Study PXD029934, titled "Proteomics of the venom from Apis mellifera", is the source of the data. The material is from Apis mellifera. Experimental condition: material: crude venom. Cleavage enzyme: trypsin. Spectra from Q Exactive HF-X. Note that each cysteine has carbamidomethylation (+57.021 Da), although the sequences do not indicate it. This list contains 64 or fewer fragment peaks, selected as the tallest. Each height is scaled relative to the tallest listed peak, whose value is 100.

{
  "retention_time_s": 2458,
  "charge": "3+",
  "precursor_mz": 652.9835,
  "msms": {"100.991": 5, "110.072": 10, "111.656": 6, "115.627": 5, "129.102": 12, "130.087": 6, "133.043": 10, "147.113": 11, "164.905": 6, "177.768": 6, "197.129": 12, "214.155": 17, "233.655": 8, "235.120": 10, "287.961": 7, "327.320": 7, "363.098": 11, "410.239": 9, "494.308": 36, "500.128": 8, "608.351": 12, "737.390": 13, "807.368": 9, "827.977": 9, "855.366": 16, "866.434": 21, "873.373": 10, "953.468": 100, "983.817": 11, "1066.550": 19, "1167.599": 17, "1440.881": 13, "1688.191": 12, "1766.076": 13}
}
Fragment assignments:
- 110.072: Imm-H
- 129.102: y1-H2O
- 130.087: y1-NH3
- 133.043: Imm-C(cam)
- 147.113: y1
- 214.155: a2
- 235.120: PH internal
- 363.098: SDC internal
- 410.239: b4-H2O
- 494.308: y4
- 608.351: y5
- 737.390: y6
- 866.434: y7
- 873.373: b8-H2O
- 953.468: y8
- 1066.550: y9
- 1167.599: y10
Suggested sequence: QLVSDCSTISEENPHLK
Posterior probability: 0.99
Cleavages seen: 8 of 16; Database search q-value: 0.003; Protein: Odorant binding protein 14 precursor (Obp14, A0A8U0WQC3); Protein's organism: Apis mellifera; Measured neutral mass: 1955.929 Da; Residues whose order the peaks leave open: Q1-S7, P14-L16